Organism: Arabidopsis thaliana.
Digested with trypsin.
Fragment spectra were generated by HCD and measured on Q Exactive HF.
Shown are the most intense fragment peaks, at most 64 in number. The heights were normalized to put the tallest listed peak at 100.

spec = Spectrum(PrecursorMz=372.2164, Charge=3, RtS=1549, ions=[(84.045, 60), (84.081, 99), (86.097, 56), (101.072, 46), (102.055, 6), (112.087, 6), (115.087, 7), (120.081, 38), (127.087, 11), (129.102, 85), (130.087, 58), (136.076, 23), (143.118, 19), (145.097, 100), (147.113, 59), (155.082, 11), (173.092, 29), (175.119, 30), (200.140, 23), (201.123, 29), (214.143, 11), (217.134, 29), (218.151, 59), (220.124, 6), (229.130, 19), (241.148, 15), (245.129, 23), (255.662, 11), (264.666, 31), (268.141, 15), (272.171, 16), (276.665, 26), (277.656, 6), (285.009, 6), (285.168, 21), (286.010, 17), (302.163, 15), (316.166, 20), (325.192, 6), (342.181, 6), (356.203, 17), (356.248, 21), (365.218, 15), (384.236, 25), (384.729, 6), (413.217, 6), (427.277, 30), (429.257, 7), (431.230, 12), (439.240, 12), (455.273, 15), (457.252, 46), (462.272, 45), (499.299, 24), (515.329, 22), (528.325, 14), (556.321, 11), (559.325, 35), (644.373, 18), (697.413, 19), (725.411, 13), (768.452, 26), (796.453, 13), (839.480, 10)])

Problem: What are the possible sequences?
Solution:
1. TAQRVPPFAK, probability 0.99

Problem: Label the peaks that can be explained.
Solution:
147.113 → y1 +K
218.151 → y2 +A
365.218 → y3 +F
462.272 → y4 +P
559.325 → y5 +P
272.171 → y7³⁺ +RV
173.092 → b2 +TA
457.252 → b4 +QR
229.130 → b4²⁺
556.321 → b5 +V
129.102 → y1-H2O
130.087 → y1-NH3
200.140 → y2-H2O
201.123 → y2-NH3
155.082 → b2-H2O
439.240 → b4-H2O
220.124 → b4-H2O²⁺
145.097 → a2
429.257 → a4
528.325 → a5
316.166 → int. PFA
342.181 → int. PPF
356.203 → int. AQR
384.236 → int. QRV
413.217 → int. PPFA
455.273 → int. AQRV
84.045 → immonium Q-NH3
84.081 → immonium K-NH3
101.072 → immonium Q
112.087 → immonium R-NH3
120.081 → immonium F